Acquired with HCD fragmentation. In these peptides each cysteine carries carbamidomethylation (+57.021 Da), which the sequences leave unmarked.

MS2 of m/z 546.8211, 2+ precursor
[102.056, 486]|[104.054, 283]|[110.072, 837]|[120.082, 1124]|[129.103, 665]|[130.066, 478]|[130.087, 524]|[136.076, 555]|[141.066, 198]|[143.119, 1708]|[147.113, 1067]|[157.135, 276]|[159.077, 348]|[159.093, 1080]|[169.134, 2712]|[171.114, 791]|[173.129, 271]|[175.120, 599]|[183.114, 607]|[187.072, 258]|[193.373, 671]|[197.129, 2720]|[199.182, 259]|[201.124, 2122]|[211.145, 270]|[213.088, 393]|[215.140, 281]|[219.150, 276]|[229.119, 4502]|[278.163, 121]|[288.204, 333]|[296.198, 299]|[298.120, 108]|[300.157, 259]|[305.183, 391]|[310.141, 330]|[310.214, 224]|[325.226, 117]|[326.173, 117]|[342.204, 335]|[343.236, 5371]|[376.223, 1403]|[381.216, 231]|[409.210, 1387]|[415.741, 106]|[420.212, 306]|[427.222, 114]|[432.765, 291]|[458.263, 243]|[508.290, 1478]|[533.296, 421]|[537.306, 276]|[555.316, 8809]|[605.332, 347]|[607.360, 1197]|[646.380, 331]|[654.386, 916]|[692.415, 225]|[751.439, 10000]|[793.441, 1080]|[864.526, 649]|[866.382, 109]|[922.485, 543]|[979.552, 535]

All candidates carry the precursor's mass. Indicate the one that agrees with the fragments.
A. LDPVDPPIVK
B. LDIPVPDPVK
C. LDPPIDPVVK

(B)
Matched b and y ion counts: 6 for A, 13 for B and 6 for C.

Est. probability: 0.99
Interpreted peaks: 129.10 (y1-H2O); 130.09 (y1-NH3); 147.11 (y1); 169.13 (internal PV-CO); 197.13 (internal PV); 201.12 (a2); 211.15 (internal IP); 213.09 (internal PD); 229.12 (b2); 278.16 (y5++); 310.14 (internal PDP); 310.21 (internal IPV); 325.23 (y3-H2O); 326.17 (internal DIP); 342.20 (b3); 343.24 (y3); 376.22 (y7++); 409.21 (internal PVPD); 432.77 (y8++); 458.26 (y4); 537.31 (y5-H2O); 555.32 (y5); 605.33 (internal PVPDPV); 654.39 (y6); 751.44 (y7); 864.53 (y8); 979.55 (y9)